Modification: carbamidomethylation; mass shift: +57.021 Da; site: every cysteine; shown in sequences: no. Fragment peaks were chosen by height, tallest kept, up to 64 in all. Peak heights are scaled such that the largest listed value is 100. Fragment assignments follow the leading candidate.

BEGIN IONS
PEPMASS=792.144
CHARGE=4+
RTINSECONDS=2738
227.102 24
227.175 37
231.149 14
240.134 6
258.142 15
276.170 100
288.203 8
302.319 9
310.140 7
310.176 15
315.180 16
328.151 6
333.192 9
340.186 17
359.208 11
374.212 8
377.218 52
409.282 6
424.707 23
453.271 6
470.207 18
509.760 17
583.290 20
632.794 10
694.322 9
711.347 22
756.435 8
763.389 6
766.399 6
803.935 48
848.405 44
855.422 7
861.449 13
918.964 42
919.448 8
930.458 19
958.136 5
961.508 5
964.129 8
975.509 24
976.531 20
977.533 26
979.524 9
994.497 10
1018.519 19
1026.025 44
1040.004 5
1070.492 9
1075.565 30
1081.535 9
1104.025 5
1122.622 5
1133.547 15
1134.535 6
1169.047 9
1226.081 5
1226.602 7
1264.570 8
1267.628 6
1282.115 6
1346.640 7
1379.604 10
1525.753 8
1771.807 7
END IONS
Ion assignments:
ion	m/z
y2 +YK	310.176
y3 +C	470.207
y4 +L	583.290
y5 +Q	711.347
y6 +H	848.405
y6++	424.707
y7 +I	961.508
y8 +G	1018.519
y8++	509.760
y9 +D	1133.547
y10 +M	1264.570
y10++	632.794
y11 +D	1379.604
y19++	1169.047
y21++ +LL	1282.115
y22++ +E	1346.640
y23+++ +P	930.458
y24+++ +T	964.129
b2 +FK	276.170
b3 +T	377.218
b8	976.531
y5-NH3	694.322
b3-H2O	359.208
internal PE	227.102
internal LL	227.175
internal TPE-H2O	310.140
internal TPE	328.151
internal PEL	340.186
internal PELL	453.271
internal PELLFR	756.435
Candidates, best first: {"FKTPELLFRPELNNSDMDGIHQLCYK": "99%"}
Modified residues: only the fixed ones | Molecular formula: C141H217N37O42S2 | Cleavages seen: 16 of 25 | Taxon: Giardia duodenalis | Neutral mass: 3164.547 Da

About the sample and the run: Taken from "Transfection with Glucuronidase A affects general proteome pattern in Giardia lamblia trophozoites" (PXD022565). Sample origin: Giardia duodenalis assemblage B. The study tests how stable transfection with a plasmid expressing a foreign gene (E. coli glucuronidase A, GusA, with a puromycin resistance marker) changes the whole proteome of Giardia lamblia WBC6 trophozoites. Untransfected and GusA-transfected trophozoites were compared by label-free shotgun proteomics with three biological replicates each and three repeat injections. The proteins underwent trypsin digestion. Mass spectrometer: Q Exactive HF. Fragmentation method: HCD.